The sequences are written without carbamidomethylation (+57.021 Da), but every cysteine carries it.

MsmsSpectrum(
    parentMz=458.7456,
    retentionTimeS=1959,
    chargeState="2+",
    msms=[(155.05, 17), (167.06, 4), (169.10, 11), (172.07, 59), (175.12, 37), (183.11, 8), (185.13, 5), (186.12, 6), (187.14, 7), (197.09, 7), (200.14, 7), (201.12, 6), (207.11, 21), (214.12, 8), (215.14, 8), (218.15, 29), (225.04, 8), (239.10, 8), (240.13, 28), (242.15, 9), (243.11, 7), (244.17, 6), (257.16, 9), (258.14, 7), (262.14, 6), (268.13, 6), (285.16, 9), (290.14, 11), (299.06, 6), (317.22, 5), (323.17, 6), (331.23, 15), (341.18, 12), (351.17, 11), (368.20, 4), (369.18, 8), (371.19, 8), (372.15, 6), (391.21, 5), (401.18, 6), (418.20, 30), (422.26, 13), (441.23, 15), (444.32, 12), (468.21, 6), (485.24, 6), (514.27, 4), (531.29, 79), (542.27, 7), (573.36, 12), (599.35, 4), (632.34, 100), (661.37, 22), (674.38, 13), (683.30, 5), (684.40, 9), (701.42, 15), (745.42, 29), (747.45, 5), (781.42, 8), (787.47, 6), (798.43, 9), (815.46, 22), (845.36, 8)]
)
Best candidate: GNLTLQDR
Confidence: 0.99
Molecular formula: C37H65N13O14; Calculated monoisotopic mass: 915.4774 Da; Explained intensity: 48%; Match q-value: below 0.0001; Protein match: Bifunctional purine biosynthesis protein PurH (purH, O67775); Residues whose order the peaks leave open: G1-N2
Marked peaks: 632.34 [y5] | 531.29 [y4] | 172.07 [b2] | 175.12 [y1] | 418.20 [y3] | 745.42 [y6] | 155.05 [b2-NH3] | 290.14 [y2] | 257.16 [a3] | 285.16 [b3] | 242.15 [internal-LQ] | 215.14 [internal-LT] | 369.18 [b4-NH3] | 187.14 [internal-LT-CO] | 268.13 [b3-NH3] | 368.20 [b4-H2O] | 514.27 [y4-NH3]
Another precursor seems to contribute: VNQELIAK, 2+, precursor 457.77. Ions: 214.12 [b2] | 218.15 [y2] | 331.23 [y3] | 444.32 [y4] | 573.36 [y5] | 701.42 [y6] | 815.46 [y7]

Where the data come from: The sample was sourced from Aquifex aeolicus. Conditions of this sample: strain: VF5; material: cells; medium: SME mineral medium with thiosulfate under H2/CO2; time: late exponential phase; extract: total protein extract (5% SDS), S-Trap digestion. The proteins had been digested by trypsin. Recorded with HCD fragmentation (instrument: Q Exactive).